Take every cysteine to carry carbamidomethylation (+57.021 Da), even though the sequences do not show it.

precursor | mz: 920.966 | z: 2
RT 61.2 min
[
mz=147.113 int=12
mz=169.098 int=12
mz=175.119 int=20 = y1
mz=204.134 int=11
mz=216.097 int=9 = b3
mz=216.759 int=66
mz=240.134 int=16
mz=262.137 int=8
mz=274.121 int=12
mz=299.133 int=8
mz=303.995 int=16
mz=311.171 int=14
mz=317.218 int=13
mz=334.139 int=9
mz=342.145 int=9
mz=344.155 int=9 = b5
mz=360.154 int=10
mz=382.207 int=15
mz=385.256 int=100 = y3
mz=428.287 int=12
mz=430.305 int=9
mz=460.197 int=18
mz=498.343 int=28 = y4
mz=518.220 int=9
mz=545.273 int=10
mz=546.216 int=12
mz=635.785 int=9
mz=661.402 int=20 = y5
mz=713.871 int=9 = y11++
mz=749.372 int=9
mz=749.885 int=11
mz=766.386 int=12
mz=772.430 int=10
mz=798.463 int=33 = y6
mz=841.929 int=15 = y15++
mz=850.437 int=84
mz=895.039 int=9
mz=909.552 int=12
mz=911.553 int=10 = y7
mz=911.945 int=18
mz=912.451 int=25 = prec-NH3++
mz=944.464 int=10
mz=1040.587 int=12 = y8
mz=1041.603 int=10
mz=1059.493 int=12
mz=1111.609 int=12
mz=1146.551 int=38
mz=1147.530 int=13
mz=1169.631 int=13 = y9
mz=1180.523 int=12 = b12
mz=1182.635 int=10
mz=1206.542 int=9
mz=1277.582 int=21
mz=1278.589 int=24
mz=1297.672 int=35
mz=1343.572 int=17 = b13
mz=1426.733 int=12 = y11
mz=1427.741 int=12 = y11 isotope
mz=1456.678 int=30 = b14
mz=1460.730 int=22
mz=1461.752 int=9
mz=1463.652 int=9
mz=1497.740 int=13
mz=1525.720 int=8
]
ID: ASGGAAEQEELHYIPIR (0.99)
Calculated monoisotopic mass: 1839.9115 Da; Share of listed intensity explained: 34%; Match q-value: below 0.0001; Protein's organism: Bos taurus; Neutral mass: 1839.917 Da

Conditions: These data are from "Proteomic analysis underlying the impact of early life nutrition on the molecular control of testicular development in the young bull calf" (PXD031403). Species of origin: Bos taurus. The enzyme used for digestion was trypsin. Spectra were acquired by HCD fragmentation; the instrument was Q Exactive.